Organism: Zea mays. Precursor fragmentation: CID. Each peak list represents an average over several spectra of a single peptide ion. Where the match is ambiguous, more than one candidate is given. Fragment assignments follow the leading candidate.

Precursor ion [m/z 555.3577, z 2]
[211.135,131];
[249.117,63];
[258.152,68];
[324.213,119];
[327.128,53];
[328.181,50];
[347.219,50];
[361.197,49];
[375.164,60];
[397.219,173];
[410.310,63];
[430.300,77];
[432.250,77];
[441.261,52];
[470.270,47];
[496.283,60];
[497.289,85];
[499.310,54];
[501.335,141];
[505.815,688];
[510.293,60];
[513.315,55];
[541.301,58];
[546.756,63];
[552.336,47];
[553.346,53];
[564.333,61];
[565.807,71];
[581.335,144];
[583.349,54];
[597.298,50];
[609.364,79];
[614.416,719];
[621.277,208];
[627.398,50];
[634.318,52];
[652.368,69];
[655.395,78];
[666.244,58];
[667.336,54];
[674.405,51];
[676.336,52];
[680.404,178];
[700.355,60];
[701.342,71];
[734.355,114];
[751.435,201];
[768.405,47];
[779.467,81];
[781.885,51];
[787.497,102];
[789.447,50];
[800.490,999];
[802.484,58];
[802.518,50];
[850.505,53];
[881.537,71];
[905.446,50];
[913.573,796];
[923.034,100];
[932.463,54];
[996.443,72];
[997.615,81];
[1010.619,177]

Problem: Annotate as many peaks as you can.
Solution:
  430.300 y(4)
  501.335 y(5) +A
  614.416 y(6) +L
  800.490 y(7) +W
  913.573 y(8) +L
  1010.619 y(9) +P
  505.815 y(9)^2
  496.283 b(4)
  609.364 b(5) +L
  680.404 b(6) +A
  779.467 b(7) +V
  850.505 b(8) +A
  397.219 internal PLW
  470.270 internal WLAV
  510.293 internal PLWL
  581.335 internal PLWLA

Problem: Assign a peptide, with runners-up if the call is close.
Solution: VPLWLAVALK [confident]

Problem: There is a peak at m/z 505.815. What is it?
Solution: The ion observed at m/z 505.815 is y(9)^2. It represents the last 9 residues (PLWLAVALK), charge 2+.